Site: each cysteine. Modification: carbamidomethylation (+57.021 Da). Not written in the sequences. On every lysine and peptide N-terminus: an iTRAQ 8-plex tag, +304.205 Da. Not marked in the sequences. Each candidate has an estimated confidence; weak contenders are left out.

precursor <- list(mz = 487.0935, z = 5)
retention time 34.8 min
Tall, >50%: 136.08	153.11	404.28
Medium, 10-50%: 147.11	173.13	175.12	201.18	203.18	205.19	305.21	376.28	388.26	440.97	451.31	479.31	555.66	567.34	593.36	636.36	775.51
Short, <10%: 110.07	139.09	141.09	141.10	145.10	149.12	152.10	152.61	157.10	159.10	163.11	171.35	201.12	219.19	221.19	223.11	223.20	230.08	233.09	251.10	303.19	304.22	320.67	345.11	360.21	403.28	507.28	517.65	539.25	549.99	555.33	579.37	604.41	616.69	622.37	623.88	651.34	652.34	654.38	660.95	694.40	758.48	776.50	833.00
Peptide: VYSLNDDLKPAKR
Assignment confidence: 99%
Modifications: only the fixed ones | Precursor mass error: -2.1 ppm | Observed mass: 2430.431 Da | Residues the ladder does not order: P10-K12
Fragment annotation: 175.12 (y1), 775.51 (y4), 388.26 (y4(2+)), 604.41 (y5(2+)), 403.28 (y5(3+)), 660.95 (y6(2+)), 440.97 (y6(3+)), 479.31 (y7(3+)), 517.65 (y8(3+)), 833.00 (y9(2+)), 555.66 (y9(3+)), 593.36 (y10(3+)), 622.37 (y11(3+)), 404.28 (b1), 567.34 (b2), 654.38 (b3), 758.48 (y4-NH3), 636.36 (b3-H2O), 376.28 (a1), 173.13 (internal SL-CO), 201.12 (internal SL), 223.11 (internal YS-CO), 230.08 (internal ND), 233.09 (internal YS-H2O), 251.10 (internal YS), 345.11 (internal NDD), 136.08 (Y immonium)

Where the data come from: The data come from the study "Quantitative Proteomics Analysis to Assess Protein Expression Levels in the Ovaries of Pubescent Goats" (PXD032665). The sample is from Capra hircus. enzyme=trypsin. Note that the instrument was Q Exactive HF.